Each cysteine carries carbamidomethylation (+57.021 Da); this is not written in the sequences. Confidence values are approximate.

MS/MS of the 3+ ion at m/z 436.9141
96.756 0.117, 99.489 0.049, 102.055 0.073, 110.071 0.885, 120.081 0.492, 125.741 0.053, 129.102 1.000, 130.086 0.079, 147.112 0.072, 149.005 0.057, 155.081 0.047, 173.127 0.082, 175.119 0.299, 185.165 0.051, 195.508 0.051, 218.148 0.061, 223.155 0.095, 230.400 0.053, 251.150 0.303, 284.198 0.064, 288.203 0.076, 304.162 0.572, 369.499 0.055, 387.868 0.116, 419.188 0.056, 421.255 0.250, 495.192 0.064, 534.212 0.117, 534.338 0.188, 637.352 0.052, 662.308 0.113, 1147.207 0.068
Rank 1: HLVALLKDDER
ID confidence: 0.99
Modified residues: none
Monoisotopic mass: 1307.7197 Da
Error: +0.6 ppm
Share of listed intensity explained: 53%
Backbone bonds with an ion: 8 of 10
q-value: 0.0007
Source protein: ENTH domain-containing protein (TRIADDRAFT_33326, B3SCI8)
Precursor neutral mass: 1307.720 Da
Peaks accounted for:
110.071 → immonium H
304.162 → y2+
251.150 → b2+
175.119 → y1+
421.255 → b4+
534.338 → b5+
534.212 → y4+
662.308 → y5+
223.155 → a2+
102.055 → immonium E
284.198 → int LVA
419.188 → y3+

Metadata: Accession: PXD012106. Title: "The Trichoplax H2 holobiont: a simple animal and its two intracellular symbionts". Species sampled: Trichoplax sp. H2. The sample: material: whole animals. The proteins were cleaved with trypsin. Fragmentation by HCD; spectra measured on Q Exactive.